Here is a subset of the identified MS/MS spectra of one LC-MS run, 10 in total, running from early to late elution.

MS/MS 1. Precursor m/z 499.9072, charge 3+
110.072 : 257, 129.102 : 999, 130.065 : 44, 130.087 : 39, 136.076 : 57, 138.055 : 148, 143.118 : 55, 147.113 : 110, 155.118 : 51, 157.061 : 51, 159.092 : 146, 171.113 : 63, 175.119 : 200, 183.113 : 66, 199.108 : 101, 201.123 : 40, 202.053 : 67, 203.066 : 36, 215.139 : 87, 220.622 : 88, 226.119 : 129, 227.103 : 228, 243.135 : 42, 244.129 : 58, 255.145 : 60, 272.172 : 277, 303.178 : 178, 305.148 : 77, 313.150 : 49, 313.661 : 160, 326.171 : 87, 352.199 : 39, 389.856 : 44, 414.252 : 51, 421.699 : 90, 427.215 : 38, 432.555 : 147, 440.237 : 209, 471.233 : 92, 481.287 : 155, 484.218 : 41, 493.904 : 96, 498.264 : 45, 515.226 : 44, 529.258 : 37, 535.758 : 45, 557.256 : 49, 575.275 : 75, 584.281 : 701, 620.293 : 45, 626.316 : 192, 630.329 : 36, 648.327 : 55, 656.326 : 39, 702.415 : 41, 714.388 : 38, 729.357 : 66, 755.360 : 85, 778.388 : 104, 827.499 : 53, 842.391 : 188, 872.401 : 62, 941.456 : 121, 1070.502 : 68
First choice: SDKPEVSEWHQR
Posterior probability: 0.99
Calculated monoisotopic mass: 1496.7008 Da
Explained intensity: 56%
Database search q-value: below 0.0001
What each peak is:
m/z 110.072: imm. H
m/z 159.092: imm. W
m/z 175.119: y1
m/z 199.108: internal PE-CO
m/z 203.066: b2
m/z 220.622: y3^2
m/z 227.103: internal PE
m/z 244.129: internal DK
m/z 303.178: y2
m/z 305.148: y4-NH3^2
m/z 313.150: b3-H2O
m/z 313.661: y4^2
m/z 326.171: internal PEV
m/z 389.856: y9^3
m/z 421.699: y6^2
m/z 432.555: y10^3
m/z 440.237: y3
m/z 471.233: y7^2
m/z 493.904: parent-H2O^3
m/z 535.758: y8^2
m/z 557.256: b5
m/z 575.275: y9-H2O^2
m/z 584.281: y9^2
m/z 626.316: y4
m/z 648.327: y10^2
m/z 656.326: b6
m/z 755.360: y5
m/z 842.391: y6
m/z 872.401: b8
m/z 941.456: y7
m/z 1070.502: y8

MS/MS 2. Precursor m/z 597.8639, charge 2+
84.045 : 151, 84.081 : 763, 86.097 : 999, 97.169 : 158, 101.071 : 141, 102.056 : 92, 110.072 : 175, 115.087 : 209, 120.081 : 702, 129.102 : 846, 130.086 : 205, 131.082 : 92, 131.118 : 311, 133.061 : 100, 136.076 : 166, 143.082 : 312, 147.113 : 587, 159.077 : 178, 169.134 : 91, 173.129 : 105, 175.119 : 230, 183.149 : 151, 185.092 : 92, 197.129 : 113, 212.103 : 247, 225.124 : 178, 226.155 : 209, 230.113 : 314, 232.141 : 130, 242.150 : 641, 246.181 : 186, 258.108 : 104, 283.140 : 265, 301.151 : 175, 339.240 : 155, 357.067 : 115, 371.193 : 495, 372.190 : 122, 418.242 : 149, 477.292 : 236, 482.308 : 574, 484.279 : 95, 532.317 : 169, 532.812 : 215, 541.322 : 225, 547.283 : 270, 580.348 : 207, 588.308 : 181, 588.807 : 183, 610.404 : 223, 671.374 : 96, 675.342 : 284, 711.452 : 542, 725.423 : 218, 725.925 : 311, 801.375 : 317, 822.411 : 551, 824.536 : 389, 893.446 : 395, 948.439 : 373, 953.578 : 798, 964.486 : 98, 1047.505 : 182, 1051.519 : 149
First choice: LQEITKPLPR
Posterior probability: 0.99
Calculated monoisotopic mass: 1193.7132 Da
Explained intensity: 41%
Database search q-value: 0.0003
What each peak is:
m/z 84.045: imm. E-H2O
m/z 84.081: imm. K-NH3
m/z 86.097: imm. L/I
m/z 101.071: imm. Q
m/z 102.056: imm. E
m/z 175.119: y1
m/z 225.124: b2-NH3
m/z 242.150: b2
m/z 339.240: internal KPL
m/z 371.193: b3
m/z 477.292: y8^2
m/z 482.308: y4
m/z 484.279: b4
m/z 532.317: y9-H2O^2
m/z 532.812: y9-NH3^2
m/z 541.322: y9^2
m/z 610.404: y5
m/z 711.452: y6
m/z 824.536: y7
m/z 953.578: y8

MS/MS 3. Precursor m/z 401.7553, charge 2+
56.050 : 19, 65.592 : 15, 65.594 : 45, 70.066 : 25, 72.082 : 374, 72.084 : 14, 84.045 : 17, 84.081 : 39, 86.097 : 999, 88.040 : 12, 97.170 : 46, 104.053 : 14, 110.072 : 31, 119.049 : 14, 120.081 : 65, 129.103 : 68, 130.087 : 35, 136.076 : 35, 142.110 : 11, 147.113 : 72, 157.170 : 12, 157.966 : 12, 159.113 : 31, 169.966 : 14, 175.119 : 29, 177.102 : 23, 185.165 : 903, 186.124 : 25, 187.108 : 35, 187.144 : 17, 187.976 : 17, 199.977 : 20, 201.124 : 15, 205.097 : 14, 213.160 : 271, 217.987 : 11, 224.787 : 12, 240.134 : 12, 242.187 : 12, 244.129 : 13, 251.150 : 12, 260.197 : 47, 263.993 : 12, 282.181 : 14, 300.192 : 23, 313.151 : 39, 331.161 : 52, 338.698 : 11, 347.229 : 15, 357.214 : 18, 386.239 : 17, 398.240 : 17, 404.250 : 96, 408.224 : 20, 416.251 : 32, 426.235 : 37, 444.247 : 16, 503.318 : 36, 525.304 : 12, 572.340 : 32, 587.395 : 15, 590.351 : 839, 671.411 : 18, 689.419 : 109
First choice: LVSVGSIK
Posterior probability: 0.99
Calculated monoisotopic mass: 801.4960 Da
Explained intensity: 84%
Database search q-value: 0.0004
What each peak is:
m/z 72.082: imm. V
m/z 84.081: imm. K-NH3
m/z 86.097: imm. L/I
m/z 129.103: y1-H2O
m/z 130.087: y1-NH3
m/z 147.113: y1
m/z 159.113: internal VS-CO
m/z 185.165: a2
m/z 187.108: internal VS
m/z 201.124: internal SI
m/z 213.160: b2
m/z 242.187: y2-H2O
m/z 244.129: internal SVG
m/z 260.197: y2
m/z 282.181: b3-H2O
m/z 300.192: b3
m/z 331.161: internal SVGS
m/z 347.229: y3
m/z 357.214: internal VGSI
m/z 386.239: y4-H2O
m/z 404.250: y4
m/z 503.318: y5
m/z 525.304: b6-H2O
m/z 572.340: y6-H2O
m/z 590.351: y6
m/z 671.411: y7-H2O
m/z 689.419: y7

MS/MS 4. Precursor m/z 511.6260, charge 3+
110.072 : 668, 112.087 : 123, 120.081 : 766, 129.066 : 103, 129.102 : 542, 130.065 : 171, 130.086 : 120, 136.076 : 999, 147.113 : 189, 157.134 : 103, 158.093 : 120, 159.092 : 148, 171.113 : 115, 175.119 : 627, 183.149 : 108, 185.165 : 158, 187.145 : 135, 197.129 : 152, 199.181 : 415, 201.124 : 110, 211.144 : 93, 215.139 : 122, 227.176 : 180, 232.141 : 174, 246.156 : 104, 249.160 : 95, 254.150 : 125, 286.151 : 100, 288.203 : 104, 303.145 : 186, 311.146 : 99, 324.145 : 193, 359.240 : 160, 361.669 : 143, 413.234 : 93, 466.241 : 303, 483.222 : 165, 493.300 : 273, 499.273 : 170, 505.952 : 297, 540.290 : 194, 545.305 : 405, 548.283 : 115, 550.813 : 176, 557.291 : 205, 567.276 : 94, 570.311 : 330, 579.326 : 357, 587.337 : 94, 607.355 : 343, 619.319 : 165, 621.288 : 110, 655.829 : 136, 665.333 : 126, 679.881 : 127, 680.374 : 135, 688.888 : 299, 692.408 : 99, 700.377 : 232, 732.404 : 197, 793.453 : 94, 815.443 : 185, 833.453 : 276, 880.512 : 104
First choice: YRIDALTIAANRR
Posterior probability: 0.99
Calculated monoisotopic mass: 1531.8583 Da
Explained intensity: 35%
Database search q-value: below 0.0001
What each peak is:
m/z 112.087: imm. R-NH3
m/z 136.076: imm. Y
m/z 158.093: y1-NH3
m/z 175.119: y1
m/z 303.145: b2-NH3
m/z 493.300: y9^2
m/z 499.273: y4-NH3
m/z 505.952: parent-NH3^3
m/z 548.283: b4
m/z 550.813: y10^2
m/z 570.311: y5-NH3
m/z 587.337: y5
m/z 607.355: y11^2
m/z 619.319: b5
m/z 679.881: b12^2
m/z 732.404: b6
m/z 815.443: b7-H2O
m/z 833.453: b7

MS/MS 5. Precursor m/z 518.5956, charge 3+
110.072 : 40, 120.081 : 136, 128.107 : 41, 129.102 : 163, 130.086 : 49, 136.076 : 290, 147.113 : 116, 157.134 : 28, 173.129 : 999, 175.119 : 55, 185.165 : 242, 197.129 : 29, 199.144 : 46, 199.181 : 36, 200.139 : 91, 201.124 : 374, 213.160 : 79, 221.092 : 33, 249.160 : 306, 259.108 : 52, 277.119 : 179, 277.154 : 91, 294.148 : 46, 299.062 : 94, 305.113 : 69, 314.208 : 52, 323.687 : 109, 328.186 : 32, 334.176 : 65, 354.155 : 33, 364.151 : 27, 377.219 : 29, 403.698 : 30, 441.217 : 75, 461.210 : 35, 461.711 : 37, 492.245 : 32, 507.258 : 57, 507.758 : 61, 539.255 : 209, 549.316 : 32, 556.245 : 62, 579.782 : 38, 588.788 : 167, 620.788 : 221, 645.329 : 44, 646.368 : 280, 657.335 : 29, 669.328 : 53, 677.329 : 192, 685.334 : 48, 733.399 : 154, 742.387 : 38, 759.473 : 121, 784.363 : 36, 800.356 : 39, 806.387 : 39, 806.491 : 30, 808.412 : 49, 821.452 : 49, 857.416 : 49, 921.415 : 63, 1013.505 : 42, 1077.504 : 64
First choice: SLLYGVDHIDFM(+15.99)K
Posterior probability: 0.99
Calculated monoisotopic mass: 1552.7596 Da
Explained intensity: 70%
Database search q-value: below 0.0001
What each peak is:
m/z 110.072: imm. H
m/z 120.081: imm. F
m/z 129.102: y1-H2O
m/z 130.086: y1-NH3
m/z 136.076: imm. Y
m/z 147.113: y1
m/z 173.129: a2
m/z 201.124: b2
m/z 221.092: internal YG
m/z 249.160: internal LY-CO
m/z 277.119: y2-NH3
m/z 277.154: internal LY
m/z 294.148: y2
m/z 314.208: b3
m/z 334.176: internal LYG
m/z 377.219: y3-CH4SO
m/z 403.698: y6^2
m/z 441.217: y3
m/z 461.210: y7^2
m/z 461.711: y7^2+i
m/z 492.245: y4-CH4SO
m/z 507.258: y9-CH4SO^2
m/z 507.758: y9-CH4SO^2+i
m/z 539.255: y9^2
m/z 556.245: y4
m/z 588.788: y10-CH4SO^2
m/z 620.788: y10^2
m/z 645.329: y11-CH4SO^2
m/z 669.328: y5
m/z 677.329: y11^2
m/z 742.387: y6-CH4SO
m/z 806.387: y6
m/z 857.416: y7-CH4SO
m/z 921.415: y7
m/z 1013.505: y9-CH4SO
m/z 1077.504: y9

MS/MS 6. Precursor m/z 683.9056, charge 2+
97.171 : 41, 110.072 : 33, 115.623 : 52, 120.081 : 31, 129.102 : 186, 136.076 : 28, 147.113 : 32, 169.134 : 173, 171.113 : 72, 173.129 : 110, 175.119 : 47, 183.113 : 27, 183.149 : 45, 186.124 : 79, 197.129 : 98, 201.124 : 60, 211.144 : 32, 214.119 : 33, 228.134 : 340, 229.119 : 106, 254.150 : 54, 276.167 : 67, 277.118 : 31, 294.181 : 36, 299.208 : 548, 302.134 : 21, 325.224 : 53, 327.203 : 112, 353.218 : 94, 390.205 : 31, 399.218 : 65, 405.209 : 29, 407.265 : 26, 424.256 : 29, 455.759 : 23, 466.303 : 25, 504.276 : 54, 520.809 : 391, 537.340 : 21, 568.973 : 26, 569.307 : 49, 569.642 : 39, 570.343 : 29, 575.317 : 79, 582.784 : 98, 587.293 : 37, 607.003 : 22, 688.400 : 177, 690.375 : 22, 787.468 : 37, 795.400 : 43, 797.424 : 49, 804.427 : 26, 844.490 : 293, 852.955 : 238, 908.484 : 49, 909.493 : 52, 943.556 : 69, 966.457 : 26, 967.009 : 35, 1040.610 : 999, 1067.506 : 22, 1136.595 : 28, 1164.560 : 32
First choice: LGGVPVGVIAVETR
Posterior probability: 0.99
Calculated monoisotopic mass: 1365.7980 Da
Explained intensity: 68%
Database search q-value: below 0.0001
What each peak is:
m/z 169.134: internal VP-CO
m/z 171.113: b2
m/z 175.119: y1
m/z 197.129: internal VP
m/z 201.124: internal VE-CO
m/z 214.119: internal GGV
m/z 228.134: b3
m/z 229.119: internal VE
m/z 254.150: internal GVP
m/z 276.167: y2
m/z 299.208: a4
m/z 327.203: b4
m/z 353.218: internal GVPV
m/z 405.209: y3
m/z 424.256: b5
m/z 466.303: internal PVGVI
m/z 504.276: y4
m/z 520.809: y10^2
m/z 537.340: internal PVGVIA
m/z 570.343: y11^2
m/z 575.317: y5
m/z 688.400: y6
m/z 787.468: y7
m/z 844.490: y8
m/z 943.556: y9
m/z 1040.610: y10

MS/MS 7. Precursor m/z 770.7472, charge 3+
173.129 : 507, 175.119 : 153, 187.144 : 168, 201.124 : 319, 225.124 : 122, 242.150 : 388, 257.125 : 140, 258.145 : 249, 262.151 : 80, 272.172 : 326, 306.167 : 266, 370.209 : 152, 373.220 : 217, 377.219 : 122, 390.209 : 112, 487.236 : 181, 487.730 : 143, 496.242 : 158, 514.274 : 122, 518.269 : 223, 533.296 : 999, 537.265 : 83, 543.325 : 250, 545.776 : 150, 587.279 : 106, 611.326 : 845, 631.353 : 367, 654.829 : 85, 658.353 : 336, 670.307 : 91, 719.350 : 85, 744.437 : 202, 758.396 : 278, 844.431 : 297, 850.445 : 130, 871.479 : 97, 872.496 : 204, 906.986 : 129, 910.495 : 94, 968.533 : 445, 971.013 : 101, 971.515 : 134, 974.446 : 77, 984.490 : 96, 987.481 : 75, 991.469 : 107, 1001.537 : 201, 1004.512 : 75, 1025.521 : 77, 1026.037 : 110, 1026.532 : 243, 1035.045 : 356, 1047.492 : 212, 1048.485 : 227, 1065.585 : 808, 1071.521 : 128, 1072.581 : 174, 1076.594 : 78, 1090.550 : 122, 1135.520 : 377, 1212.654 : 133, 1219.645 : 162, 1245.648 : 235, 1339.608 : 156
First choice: IQQQLETEKFPPLFPGGPQR
Posterior probability: 0.99
Calculated monoisotopic mass: 2309.2168 Da
Explained intensity: 47%
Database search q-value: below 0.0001
What each peak is:
m/z 175.119: y1
m/z 225.124: b2-NH3
m/z 242.150: b2
m/z 257.125: internal QQ
m/z 258.145: internal EK
m/z 306.167: y6^2
m/z 370.209: b3
m/z 514.274: y5
m/z 533.296: y10^2
m/z 611.326: y6
m/z 758.396: y7
m/z 871.479: y8
m/z 906.986: y16^2
m/z 968.533: y9
m/z 971.013: y17^2
m/z 971.515: y17^2+i
m/z 1026.037: y18-H2O^2
m/z 1026.532: y18-NH3^2
m/z 1035.045: y18^2
m/z 1065.585: y10
m/z 1212.654: y11
m/z 1245.648: b10

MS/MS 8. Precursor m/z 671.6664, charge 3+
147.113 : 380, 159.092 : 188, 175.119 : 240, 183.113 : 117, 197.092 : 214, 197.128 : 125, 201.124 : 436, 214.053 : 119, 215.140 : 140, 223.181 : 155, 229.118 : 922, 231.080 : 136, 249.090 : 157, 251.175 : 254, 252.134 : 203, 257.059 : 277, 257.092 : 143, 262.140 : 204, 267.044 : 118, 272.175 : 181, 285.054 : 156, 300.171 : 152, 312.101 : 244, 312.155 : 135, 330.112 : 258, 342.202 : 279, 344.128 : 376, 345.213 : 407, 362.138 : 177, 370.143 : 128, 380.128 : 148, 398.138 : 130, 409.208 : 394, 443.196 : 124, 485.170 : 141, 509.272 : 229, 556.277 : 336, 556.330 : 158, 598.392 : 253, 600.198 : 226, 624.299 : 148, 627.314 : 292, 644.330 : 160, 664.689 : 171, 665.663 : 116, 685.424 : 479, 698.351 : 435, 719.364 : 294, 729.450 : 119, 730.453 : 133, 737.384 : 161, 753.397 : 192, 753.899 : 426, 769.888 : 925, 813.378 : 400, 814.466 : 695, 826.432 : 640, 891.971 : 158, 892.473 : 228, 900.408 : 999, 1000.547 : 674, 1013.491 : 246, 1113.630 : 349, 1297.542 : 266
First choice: (+42.01)-ATM(+15.99)LTSDEAGKLLDFSQK
Posterior probability: 0.90
Calculated monoisotopic mass: 2011.9772 Da
Explained intensity: 22%
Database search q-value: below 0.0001
What each peak is:
m/z 147.113: y1
m/z 197.092: b2-H2O
m/z 342.202: internal LLD
m/z 344.128: b3-H2O
m/z 362.138: b3
m/z 509.272: y4
m/z 624.299: y5
m/z 665.663: parent-H2O^3
m/z 719.364: y13^2
m/z 737.384: y6
m/z 769.888: y14^2
m/z 826.432: y15^2

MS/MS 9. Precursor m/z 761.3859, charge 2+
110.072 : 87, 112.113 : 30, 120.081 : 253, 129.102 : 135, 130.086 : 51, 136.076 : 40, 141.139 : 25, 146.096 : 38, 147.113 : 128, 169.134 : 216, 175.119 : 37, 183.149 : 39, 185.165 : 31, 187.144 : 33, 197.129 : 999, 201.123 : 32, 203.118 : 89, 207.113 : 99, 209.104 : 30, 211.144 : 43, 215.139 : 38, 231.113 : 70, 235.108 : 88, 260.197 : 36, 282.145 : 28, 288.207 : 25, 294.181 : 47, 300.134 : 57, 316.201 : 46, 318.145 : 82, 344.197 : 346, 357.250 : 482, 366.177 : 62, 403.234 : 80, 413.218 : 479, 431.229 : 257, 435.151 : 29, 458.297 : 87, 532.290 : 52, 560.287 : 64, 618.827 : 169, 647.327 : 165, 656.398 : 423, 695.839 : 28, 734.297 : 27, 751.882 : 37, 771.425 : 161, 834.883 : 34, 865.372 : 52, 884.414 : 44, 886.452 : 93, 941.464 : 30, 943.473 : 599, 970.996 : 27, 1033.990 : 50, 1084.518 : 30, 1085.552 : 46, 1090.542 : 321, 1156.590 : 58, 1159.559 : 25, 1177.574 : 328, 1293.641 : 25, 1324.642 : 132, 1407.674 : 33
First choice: VEHASDIFESIFK
Posterior probability: 0.90
Calculated monoisotopic mass: 1520.7511 Da
Explained intensity: 14%
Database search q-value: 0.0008
What each peak is:
m/z 110.072: imm. H
m/z 120.081: imm. F
m/z 129.102: y1-H2O
m/z 130.086: y1-NH3
m/z 147.113: y1
m/z 201.123: a2
m/z 294.181: y2
m/z 366.177: b3
m/z 647.327: y11^2
m/z 1085.552: y9
m/z 1156.590: y10
m/z 1293.641: y11

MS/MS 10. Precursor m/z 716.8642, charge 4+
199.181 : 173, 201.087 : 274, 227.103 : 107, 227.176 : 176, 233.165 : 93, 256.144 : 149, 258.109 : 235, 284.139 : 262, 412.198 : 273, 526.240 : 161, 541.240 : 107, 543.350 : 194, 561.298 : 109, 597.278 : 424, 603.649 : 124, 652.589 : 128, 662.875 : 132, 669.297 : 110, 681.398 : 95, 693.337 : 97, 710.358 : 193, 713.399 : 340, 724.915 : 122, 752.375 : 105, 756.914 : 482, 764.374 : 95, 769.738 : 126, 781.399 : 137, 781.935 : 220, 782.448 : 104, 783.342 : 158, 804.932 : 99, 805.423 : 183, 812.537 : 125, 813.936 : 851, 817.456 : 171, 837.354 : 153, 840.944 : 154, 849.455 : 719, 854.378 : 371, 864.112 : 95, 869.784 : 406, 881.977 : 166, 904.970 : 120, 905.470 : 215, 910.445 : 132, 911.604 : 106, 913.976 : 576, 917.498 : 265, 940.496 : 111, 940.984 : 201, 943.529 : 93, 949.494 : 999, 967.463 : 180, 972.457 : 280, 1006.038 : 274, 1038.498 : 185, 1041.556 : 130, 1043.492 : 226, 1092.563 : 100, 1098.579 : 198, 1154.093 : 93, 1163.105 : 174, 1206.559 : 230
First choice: AGEPWQNALAEANSTEM(+15.99)HVLRPVSLK
Posterior probability: 0.99
Calculated monoisotopic mass: 2863.4287 Da
Explained intensity: 81%
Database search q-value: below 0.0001
What each peak is:
m/z 201.087: internal AE
m/z 227.103: internal EP
m/z 256.144: internal PW-CO
m/z 258.109: b3
m/z 284.139: internal PW
m/z 412.198: internal PWQ
m/z 526.240: internal PWQN
m/z 541.240: b5
m/z 543.350: y5
m/z 597.278: internal PWQNA
m/z 652.589: y23^4
m/z 662.875: y11^2
m/z 669.297: b6
m/z 681.398: y12-CH4SO^2
m/z 710.358: internal PWQNAL
m/z 713.399: y12^2
m/z 724.915: y13-CH4SO^2
m/z 756.914: y13^2
m/z 781.935: y14-CH4SO^2
m/z 783.342: b7
m/z 804.932: y14-H2O^2
m/z 805.423: y14-NH3^2
m/z 812.537: y7
m/z 813.936: y14^2
m/z 817.456: y15-CH4SO^2
m/z 837.354: b8-NH3
m/z 840.944: y15-NH3^2
m/z 849.455: y15^2
m/z 854.378: b8
m/z 869.784: y23^3
m/z 881.977: y16-CH4SO^2
m/z 904.970: y16-H2O^2
m/z 905.470: y16-NH3^2
m/z 911.604: y8
m/z 913.976: y16^2
m/z 917.498: y17-CH4SO^2
m/z 940.496: y17-H2O^2
m/z 940.984: y17-NH3^2
m/z 949.494: y17^2
m/z 967.463: b9
m/z 1006.038: y18^2
m/z 1038.498: b10
m/z 1041.556: y19^2
m/z 1098.579: y20^2
m/z 1154.093: y21-NH3^2

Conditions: The biological material was derived from Drosophila melanogaster. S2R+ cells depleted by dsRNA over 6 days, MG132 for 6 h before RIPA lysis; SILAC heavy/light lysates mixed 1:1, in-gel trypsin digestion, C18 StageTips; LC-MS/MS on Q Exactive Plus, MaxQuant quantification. Experimental condition: strain: S2R+; material: cells; genotype: control knockdown (lacZ dsRNA). For digestion, trypsin was used. Which instrument and fragmentation? Q Exactive Plus and HCD.